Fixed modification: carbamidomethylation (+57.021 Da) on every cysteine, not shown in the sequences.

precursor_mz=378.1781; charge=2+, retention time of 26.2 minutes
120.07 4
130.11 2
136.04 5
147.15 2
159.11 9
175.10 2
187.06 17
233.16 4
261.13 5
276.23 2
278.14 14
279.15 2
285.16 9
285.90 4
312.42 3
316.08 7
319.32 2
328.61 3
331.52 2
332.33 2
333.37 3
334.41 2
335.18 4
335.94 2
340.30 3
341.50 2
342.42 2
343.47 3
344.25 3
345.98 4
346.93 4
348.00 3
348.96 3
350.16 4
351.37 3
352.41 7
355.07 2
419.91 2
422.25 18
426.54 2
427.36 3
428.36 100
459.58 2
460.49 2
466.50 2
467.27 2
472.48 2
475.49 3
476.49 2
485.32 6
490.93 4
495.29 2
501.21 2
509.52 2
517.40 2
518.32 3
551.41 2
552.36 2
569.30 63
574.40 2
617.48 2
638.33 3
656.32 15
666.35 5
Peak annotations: 569.30 -> y5+, 285.16 -> y5++, 187.06 -> b2+, 552.36 -> y5-NH3+, 666.35 -> y6-H2O+, 159.11 -> a2+
Top candidate: ADGHMPK
Estimated probability: 0.70
Could also be: nothing close
Neutral mass: 754.342 Da

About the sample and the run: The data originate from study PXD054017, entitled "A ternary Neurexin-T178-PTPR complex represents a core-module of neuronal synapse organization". Species in the dataset: Mus musculus and Rattus norvegicus. Recorded for this sample: material: brain membrane fraction; treatment: affinity purification with anti-NXPH3; method: Orbitrap Elite, CID top10. Protease: trypsin. Fragmentation: CID. Fragment masses are of low resolution, good to about 0.5 m/z.